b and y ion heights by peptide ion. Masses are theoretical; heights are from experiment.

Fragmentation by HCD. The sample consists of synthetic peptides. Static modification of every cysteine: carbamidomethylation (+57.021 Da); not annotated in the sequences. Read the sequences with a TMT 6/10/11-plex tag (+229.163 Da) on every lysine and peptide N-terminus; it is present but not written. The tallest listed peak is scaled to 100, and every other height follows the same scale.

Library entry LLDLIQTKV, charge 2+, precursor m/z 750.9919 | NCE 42
(343.2543 | 54) b1
(456.3383 | 18) b2
(475.3441 | 15) y2
(571.3653 | 100) b3
(576.3918 | 20) y3
(684.4493 | 39) b4
(692.4524 | 3) b8^2+
(704.4504 | 24) y4
(797.5334 | 23) b5
(817.5345 | 9) y5
(925.5920 | 12) b6
(930.6185 | 11) y6
(1026.6396 | 3) b7
(1045.6455 | 6) y7
(1158.7295 | 6) y8

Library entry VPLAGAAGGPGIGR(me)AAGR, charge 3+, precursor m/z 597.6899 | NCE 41
(175.1190 | 14) y1
(232.1404 | 2) y2
(303.1775 | 3) y3
(329.2386 | 50) b1
(374.2146 | 6) y4
(434.7592 | 4) y9^2+
(463.2700 | 2) y10^2+
(491.7807 | 6) y11^2+
(527.2993 | 6) y12^2+
(539.3754 | 8) b3
(562.8178 | 4) y13^2+
(591.3286 | 13) y14^2+
(601.3528 | 2) y6
(610.4125 | 4) b4
(626.8471 | 18) y15^2+
(667.4340 | 13) b5
(683.3891 | 12) y16^2+
(731.9155 | 100) y17^2+
(738.4711 | 7) b6
(809.5082 | 2) b7
(866.5297 | 2) b8
(868.5112 | 1) y9
(923.5512 | 4) b9
(925.5327 | 1) y10
(982.5541 | 2) y11
(1053.5912 | 2) y12
(1181.6498 | 2) y14

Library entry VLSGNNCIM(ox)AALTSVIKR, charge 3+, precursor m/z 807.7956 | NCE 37
(175.1190 | 67) y1
(323.2341 | 7) y3^2+
(329.2386 | 100) b1
(372.7683 | 13) y4^2+
(442.3227 | 80) b2
(466.8082 | 13) y6^2+
(523.3502 | 20) y7^2+
(529.3547 | 47) b3
(532.3768 | 13) y2
(558.8687 | 20) y8^2+
(586.3762 | 20) b4
(594.3873 | 27) y9^2+
(645.4609 | 20) y3
(700.4191 | 60) b5
(814.4620 | 67) b6
(831.5613 | 40) y5
(932.6090 | 80) y6
(947.0160 | 7) y15^2+
(974.4927 | 80) b7
(990.5320 | 13) y16^2+
(1045.6931 | 60) y7
(1047.0741 | 13) y17^2+
(1087.5768 | 33) b8
(1116.7302 | 53) y8
(1124.1339 | 13) b17^2+
(1187.7673 | 60) y9
(1334.8027 | 13) y10

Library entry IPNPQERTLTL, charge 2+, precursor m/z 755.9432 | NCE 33
(233.1496 | 4) y2
(343.2543 | 100) b1
(479.2718 | 2) y8^2+
(532.8062 | 6) b7^2+
(554.3500 | 10) b3
(583.3300 | 2) b8^2+
(584.8196 | 6) y10^2+
(603.3824 | 6) y5
(639.8720 | 4) b9^2+
(690.3959 | 6) b10^2+
(779.4613 | 2) b5
(908.5039 | 2) b6
(957.5364 | 10) y8
(1071.5793 | 2) y9
(1168.6321 | 84) y10

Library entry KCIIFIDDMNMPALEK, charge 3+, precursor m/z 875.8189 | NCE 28
(376.2757 | 13) y1
(393.7498 | 35) y5^2+
(430.7751 | 6) b3^2+
(459.2700 | 7) y6^2+
(487.3171 | 17) b4^2+
(505.3183 | 13) y2
(560.8513 | 20) b5^2+
(617.3933 | 22) b6^2+
(618.4024 | 13) y3
(674.9068 | 26) b7^2+
(689.4395 | 9) y4
(732.4203 | 48) b8^2+
(786.4922 | 100) y5
(797.9405 | 28) b9^2+
(854.9620 | 100) b10^2+
(917.5328 | 10) y6
(920.4822 | 58) b11^2+
(973.6269 | 3) b4
(1004.5272 | 3) b13^2+
(1031.5757 | 7) y7
(1061.0692 | 1) b14^2+
(1162.6162 | 3) y8
(1277.6431 | 3) y9
(1392.6700 | 3) y10

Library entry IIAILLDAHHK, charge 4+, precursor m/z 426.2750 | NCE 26
(257.1710 | 4) y2^2+
(317.1854 | 3) y6^3+
(325.7004 | 14) y3^2+
(343.2543 | 9) b1
(354.8801 | 5) y7^3+
(361.2190 | 17) y4^2+
(376.2757 | 12) y1
(418.7325 | 41) y5^2+
(456.3383 | 22) b2
(475.2745 | 98) y6^2+
(513.3347 | 24) y2
(527.3754 | 90) b3
(531.8165 | 100) y7^2+
(588.3585 | 13) y8^2+
(623.8771 | 4) y9^2+
(640.4595 | 50) b4
(650.3936 | 3) y3
(753.5436 | 8) b5
(836.4576 | 1) y5

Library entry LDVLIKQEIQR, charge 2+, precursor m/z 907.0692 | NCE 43
(175.1190 | 42) y1
(303.1775 | 4) y2
(343.2543 | 29) b1
(416.2616 | 16) y3
(458.2812 | 100) b2
(557.3496 | 34) b3
(570.8915 | 5) b6^2+
(572.3560 | 12) y7^2+
(634.9208 | 4) b7^2+
(670.4337 | 33) b4
(673.3628 | 10) y5
(678.4323 | 9) y9^2+
(699.4421 | 13) b8^2+
(755.9841 | 4) b9^2+
(783.5178 | 16) b5
(1030.6206 | 7) y6
(1143.7047 | 5) y7
(1256.7888 | 5) y8
(1355.8572 | 11) y9
(1470.8842 | 6) y10

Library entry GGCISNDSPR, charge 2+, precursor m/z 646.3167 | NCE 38
(175.1190 | 51) y1
(272.1717 | 13) y2
(287.1917 | 5) b1
(359.2037 | 100) y3
(504.2438 | 19) b3
(617.3278 | 17) b4
(675.3057 | 6) y6
(704.3599 | 10) b5
(788.3897 | 6) y7
(818.4028 | 8) b6
(933.4297 | 78) b7
(1020.4618 | 17) b8

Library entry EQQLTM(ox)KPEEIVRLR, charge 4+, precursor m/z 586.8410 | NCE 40
(175.1190 | 48) y1
(222.6557 | 1) y3^2+
(272.1899 | 4) y4^2+
(288.2030 | 11) y2
(328.7319 | 46) y5^2+
(359.2128 | 33) b1
(393.2532 | 37) y6^2+
(444.3041 | 5) y3
(456.9557 | 9) y9^3+
(457.7745 | 2) y7^2+
(487.2714 | 63) b2
(506.3009 | 38) y8^2+
(543.3726 | 10) y4
(615.3300 | 100) b3
(667.3812 | 7) b7^2+
(684.9299 | 10) y9^2+
(686.3870 | 2) b13^3+
(724.0817 | 4) b14^3+
(728.4140 | 28) b4
(758.4476 | 4) y10^2+
(785.4992 | 10) y6
(808.9714 | 4) y11^2+
(829.4617 | 16) b5
(914.5418 | 6) y7
(929.5427 | 15) y13^2+
(993.5720 | 4) y14^2+
(1011.5945 | 34) y8

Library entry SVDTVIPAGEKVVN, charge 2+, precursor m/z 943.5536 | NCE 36
(133.0608 | 3) y1
(317.2022 | 35) b1
(416.2707 | 17) b2
(531.2976 | 86) b3
(632.3453 | 62) b4
(688.4555 | 12) y4
(731.4137 | 100) b5
(778.4584 | 34) b11^2+
(827.9926 | 33) b12^2+
(844.4977 | 79) b6
(874.5195 | 12) y6
(877.5269 | 21) b13^2+
(945.5566 | 6) y7
(1012.5876 | 5) b8
(1042.6094 | 72) y8
(1155.6935 | 12) y9
(1355.8096 | 6) y11